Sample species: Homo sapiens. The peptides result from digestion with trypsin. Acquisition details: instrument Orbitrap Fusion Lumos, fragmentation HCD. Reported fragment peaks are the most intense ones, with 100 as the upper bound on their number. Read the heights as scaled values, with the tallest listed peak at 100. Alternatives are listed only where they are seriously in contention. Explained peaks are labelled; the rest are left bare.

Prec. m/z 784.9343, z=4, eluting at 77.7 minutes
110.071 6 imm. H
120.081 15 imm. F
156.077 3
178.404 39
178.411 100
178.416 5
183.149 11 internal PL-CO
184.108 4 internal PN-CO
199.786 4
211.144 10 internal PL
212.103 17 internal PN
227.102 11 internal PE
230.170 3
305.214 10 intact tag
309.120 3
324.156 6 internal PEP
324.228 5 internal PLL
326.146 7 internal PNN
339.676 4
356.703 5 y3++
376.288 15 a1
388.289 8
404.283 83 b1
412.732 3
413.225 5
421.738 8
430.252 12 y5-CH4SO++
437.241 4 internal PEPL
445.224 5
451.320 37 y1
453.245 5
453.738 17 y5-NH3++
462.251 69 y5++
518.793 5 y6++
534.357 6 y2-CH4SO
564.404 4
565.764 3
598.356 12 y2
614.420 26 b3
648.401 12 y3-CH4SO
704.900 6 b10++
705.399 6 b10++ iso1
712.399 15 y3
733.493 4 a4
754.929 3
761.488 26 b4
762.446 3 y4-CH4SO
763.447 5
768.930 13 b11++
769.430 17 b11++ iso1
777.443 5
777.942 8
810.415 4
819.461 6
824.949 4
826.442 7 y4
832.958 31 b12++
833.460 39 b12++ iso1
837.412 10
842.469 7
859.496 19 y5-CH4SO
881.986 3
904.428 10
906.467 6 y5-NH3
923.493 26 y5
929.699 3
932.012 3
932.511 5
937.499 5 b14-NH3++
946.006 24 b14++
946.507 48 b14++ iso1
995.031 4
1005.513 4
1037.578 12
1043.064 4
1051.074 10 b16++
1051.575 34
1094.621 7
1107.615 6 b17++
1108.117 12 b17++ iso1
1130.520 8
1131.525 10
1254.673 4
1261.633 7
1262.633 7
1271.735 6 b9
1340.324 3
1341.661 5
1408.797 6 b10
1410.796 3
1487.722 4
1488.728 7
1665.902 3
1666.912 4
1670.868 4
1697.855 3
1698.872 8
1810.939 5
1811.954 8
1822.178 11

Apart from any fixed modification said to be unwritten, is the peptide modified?
Yes, this peptide carries a TMTpro tag on the N-terminus, oxidation on M21 and a TMTpro tag on K22.

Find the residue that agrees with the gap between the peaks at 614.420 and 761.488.
Taking the difference yields 147.068, in agreement with phenylalanine (F), residue mass 147.068.

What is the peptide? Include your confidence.
[+304.2071]-VPLFPENGLHQQPEPLLPNNM[+15.9949]K[+304.2071]
Posterior probability: 99%

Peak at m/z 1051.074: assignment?
m/z 1051.074 represents b16++, namely the first 16 residues (VPLFPENGLHQQPEPL), charge 2+.